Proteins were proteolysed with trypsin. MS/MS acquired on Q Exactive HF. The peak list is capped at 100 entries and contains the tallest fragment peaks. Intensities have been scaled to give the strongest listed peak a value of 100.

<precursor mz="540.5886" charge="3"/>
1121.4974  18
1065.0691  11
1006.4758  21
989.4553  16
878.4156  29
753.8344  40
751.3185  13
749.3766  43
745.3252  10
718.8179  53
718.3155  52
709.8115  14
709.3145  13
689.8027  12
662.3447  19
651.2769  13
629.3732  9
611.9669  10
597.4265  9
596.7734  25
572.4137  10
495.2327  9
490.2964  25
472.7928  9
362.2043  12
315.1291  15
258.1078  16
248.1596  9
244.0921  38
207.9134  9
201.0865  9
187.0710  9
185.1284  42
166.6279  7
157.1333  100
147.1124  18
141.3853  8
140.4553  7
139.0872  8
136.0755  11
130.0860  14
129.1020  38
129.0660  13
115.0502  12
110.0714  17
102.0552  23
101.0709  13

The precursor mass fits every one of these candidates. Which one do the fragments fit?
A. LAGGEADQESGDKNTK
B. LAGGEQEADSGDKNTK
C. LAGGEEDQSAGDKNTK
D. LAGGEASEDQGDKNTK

A, namely LAGGEADQESGDKNTK. Looking at matched b and y ions, we get 14 for A, 11 for B, 10 for C and 11 for D.

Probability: 0.99
Assignments: 147.1124 is y1 | 248.1596 is y2 | 362.2043 is y3 | 490.2964 is y4 | 662.3447 is y6 | 749.3766 is y7 | 878.4156 is y8 | 1006.4758 is y9 | 1121.4974 is y10 | 596.7734 is y11(2+) | 689.8027 is y13(2+) | 718.3155 is y14(2+) | 753.8344 is y15(2+) | 185.1284 is b2 | 129.1020 is y1-H2O | 130.0860 is y1-NH3 | 989.4553 is y9-NH3 | 495.2327 is y9-NH3(2+) | 709.3145 is y14-H2O(2+) | 745.3252 is y15-NH3(2+) | 157.1333 is a2 | 115.0502 is internal GG | 129.0660 is internal AG | 187.0710 is internal GE | 201.0865 is internal EA | 244.0921 is internal DQ | 258.1078 is internal QE | 315.1291 is internal ADQ | 101.0709 is immonium Q | 102.0552 is immonium E | 709.8115 is y14-H2O(2+)+i | 718.8179 is y14(2+)+i